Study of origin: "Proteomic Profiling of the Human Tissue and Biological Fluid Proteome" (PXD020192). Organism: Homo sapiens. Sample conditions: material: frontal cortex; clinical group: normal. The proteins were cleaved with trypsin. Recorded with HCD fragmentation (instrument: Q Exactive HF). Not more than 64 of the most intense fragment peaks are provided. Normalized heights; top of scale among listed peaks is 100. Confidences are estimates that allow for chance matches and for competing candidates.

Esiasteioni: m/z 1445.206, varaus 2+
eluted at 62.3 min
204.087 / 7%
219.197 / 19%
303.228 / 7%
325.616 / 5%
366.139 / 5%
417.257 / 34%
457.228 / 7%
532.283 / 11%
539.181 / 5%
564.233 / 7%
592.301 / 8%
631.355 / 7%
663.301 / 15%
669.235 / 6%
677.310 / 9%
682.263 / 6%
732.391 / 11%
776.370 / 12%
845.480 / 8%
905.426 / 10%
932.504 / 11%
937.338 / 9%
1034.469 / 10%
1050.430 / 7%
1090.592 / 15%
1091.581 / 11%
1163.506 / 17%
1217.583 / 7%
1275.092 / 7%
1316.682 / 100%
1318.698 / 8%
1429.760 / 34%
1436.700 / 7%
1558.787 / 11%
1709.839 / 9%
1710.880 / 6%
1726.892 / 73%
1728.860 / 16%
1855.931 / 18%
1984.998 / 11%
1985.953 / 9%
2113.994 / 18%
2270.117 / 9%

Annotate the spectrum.
- 417.257: y_3
- 532.283: y_4
- 631.355: y_5
- 732.391: y_6
- 845.480: y_7
- 932.504: y_8
- 1090.592: y_10
- 1316.682: y_12
- 1429.760: y_13
- 1558.787: y_14
- 1726.892: y_16
- 1855.931: y_17
- 1984.998: y_18
- 2113.994: y_19
- 2270.117: y_21
- 457.228: b_4
- 677.310: b_6
- 776.370: b_7
- 905.426: b_8
- 1034.469: b_9
- 1163.506: b_10
- 1709.839: y_16-NH3
- 1436.700: precursor-NH3^2

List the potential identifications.
LIDDYGVEEEPAELPEGTSLTVDNKR
Assignment confidence: secure, 99%

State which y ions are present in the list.
y3, y4, y5, y6, y7, y8, y10, y12, y13, y14, y16, y17, y18, y19 and y21.

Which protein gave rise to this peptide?
Transcriptional activator protein Pur-alpha (PURA, Q00577), residues 205 to 230.

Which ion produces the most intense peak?
Identity of m/z 1316.682: y_12 - the last 12 residues (PEGTSLTVDNKR), charge 1+.